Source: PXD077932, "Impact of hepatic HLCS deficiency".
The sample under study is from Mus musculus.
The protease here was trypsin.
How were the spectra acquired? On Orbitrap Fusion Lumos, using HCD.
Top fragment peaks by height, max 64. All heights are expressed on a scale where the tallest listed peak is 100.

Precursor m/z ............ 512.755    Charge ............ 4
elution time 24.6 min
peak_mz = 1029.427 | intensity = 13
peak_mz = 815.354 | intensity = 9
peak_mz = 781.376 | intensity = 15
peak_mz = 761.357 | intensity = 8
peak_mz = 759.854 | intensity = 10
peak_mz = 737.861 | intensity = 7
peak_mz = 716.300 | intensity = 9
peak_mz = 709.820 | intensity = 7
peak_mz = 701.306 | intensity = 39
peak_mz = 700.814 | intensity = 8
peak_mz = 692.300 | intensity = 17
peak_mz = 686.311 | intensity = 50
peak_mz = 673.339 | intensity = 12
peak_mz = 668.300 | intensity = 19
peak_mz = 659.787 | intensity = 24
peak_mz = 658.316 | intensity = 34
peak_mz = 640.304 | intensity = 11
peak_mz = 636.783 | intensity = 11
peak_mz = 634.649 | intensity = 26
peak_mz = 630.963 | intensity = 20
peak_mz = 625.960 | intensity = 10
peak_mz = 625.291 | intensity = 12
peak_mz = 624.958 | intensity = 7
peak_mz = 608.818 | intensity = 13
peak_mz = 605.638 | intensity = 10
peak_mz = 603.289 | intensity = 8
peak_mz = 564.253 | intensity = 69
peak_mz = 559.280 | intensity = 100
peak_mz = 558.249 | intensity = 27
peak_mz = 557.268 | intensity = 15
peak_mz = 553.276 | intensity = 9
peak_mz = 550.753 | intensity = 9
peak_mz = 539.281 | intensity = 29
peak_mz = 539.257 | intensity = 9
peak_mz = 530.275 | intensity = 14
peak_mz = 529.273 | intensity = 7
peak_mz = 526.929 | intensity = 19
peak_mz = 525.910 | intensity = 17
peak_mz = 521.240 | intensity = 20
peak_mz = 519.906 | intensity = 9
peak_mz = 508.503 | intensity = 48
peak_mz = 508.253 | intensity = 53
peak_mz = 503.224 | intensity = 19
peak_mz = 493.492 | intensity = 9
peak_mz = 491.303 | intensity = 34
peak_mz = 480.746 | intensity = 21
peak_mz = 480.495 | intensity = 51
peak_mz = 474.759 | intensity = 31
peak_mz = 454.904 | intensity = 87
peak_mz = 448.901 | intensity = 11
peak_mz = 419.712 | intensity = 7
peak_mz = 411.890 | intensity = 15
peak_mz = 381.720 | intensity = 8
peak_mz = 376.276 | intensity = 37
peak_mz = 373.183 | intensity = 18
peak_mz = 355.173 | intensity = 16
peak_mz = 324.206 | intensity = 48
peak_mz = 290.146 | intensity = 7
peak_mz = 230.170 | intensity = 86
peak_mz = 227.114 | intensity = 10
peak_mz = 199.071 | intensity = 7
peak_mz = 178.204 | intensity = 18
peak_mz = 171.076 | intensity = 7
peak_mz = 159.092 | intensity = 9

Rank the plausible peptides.
ESRPSEEREWDRDK[TMT6plex] (prob. 99%)

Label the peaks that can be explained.
159.092 = imm. W | 199.071 = b2-H2O+ | 230.170 = whole tag | 324.206 = y3++ | 355.173 = b3-H2O+ | 373.183 = b3+ | 376.276 = y1+ | 381.720 = y4++ | 411.890 = y7+++ | 419.712 = y11++++ | 454.904 = y8+++ | 474.759 = y5++ | 480.495 = y13++++ | 480.746 = y13++++ isotope | 491.303 = y2+ | 508.253 = precursor-H2O++++ | 508.503 = precursor-NH3++++ | 519.906 = b12+++ | 526.929 = y10+++ | 529.273 = a5+ | 530.275 = y6-H2O++ | 539.257 = b5-H2O+ | 539.281 = y6++ | 550.753 = b9++ | 557.268 = b5+ | 558.249 = b13+++ | 559.280 = y11+++ | 608.818 = y7-NH3++ | 658.316 = a6+ | 668.300 = b6-H2O+ | 673.339 = y8-NH3++ | 686.311 = b6+ | 692.300 = b11-H2O++ | 701.306 = b11++ | 737.861 = y9-NH3++ | 781.376 = y10-NH3++ | 815.354 = b7+